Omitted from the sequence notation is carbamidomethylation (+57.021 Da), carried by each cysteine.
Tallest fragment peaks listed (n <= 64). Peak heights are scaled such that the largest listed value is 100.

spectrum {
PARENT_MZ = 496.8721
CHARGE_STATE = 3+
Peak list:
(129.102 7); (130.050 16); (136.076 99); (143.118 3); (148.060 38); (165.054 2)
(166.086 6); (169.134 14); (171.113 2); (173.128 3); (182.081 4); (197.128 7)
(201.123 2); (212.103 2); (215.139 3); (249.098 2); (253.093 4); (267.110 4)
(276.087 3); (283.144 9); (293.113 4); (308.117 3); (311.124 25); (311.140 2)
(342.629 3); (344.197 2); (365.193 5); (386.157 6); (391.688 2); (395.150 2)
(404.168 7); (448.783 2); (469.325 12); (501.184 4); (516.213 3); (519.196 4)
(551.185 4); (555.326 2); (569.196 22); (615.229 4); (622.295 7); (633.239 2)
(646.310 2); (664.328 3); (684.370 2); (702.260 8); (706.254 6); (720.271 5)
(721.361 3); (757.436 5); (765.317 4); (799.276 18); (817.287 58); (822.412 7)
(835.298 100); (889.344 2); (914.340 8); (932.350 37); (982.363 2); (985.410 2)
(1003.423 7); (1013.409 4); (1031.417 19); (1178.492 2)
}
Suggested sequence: EHHDNSDPVFYE
Probability: 99%
Molecular formula: C65H85N17O24
Precursor mass error: -0.6 ppm
Backbone bonds with an ion: 10 of 11
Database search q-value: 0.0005
Observed mass: 1487.594 Da
Order not fixed by the main ion series: E1-H2
Fragment ions:
y1 148.060
y2 311.124
b2 267.110
b3 404.168
b4 519.196
b5 633.239
b6 720.271
b7 835.298
b8 932.350
b9 1031.417
b9++ 516.213
b10 1178.492
y1-H2O 130.050
y2-H2O 293.113
b2-H2O 249.098
b3-H2O 386.157
b4-H2O 501.184
b5-H2O 615.229
b5-H2O++ 308.117
b6-H2O 702.260
b7-H2O 817.287
b8-H2O 914.340
b9-H2O 1013.409
a9 1003.423
internal PV-CO 169.134
internal PV 197.128
internal HD 253.093
internal FY-CO 283.144
internal FY 311.140
internal PVF 344.197
imm(Y) 136.076

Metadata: The sample was taken from Caenorhabditis elegans. Experimental condition: strain: syp-4::ha(ie29); gfp::cosa-1(meIs8); genotype: HA-tagged SYP-4, GFP-tagged COSA-1; material: meiotic nuclei from germline; time: young adult (48 hours after L1); medium: peptone-enriched nematode growth medium with E. coli OP50; treatment: bait: anti-HA antibody (SYP-4::HA); extract: anti-HA immunoprecipitation, in-gel digestion. The proteins were cleaved with chymotrypsin.